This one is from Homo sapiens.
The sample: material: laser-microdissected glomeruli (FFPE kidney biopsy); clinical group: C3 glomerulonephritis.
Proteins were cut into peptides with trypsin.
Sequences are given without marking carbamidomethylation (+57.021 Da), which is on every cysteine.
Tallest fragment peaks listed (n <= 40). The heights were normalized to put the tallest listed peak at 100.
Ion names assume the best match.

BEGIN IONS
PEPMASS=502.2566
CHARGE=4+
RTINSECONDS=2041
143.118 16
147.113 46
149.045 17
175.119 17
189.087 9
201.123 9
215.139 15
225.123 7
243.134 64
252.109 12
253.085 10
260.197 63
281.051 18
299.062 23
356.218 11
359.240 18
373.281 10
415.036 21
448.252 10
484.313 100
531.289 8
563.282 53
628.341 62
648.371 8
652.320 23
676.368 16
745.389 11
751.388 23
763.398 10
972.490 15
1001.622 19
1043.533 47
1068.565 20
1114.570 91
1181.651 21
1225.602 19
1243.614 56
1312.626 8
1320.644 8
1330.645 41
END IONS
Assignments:
- 175.119: y1
- 359.240: y3
- 972.490: y8
- 1043.533: y9
- 1114.570: y10
- 1243.614: y11
- 1330.645: y12
- 448.252: b4
- 563.282: b5
- 676.368: b6
- 763.398: b7
- 1225.602: y11-H2O
- 1312.626: y12-H2O
- 745.389: b7-H2O
- 648.371: a6
Putative IDs:
* SK(me)FADLSEAANRNNDALR, probability 80%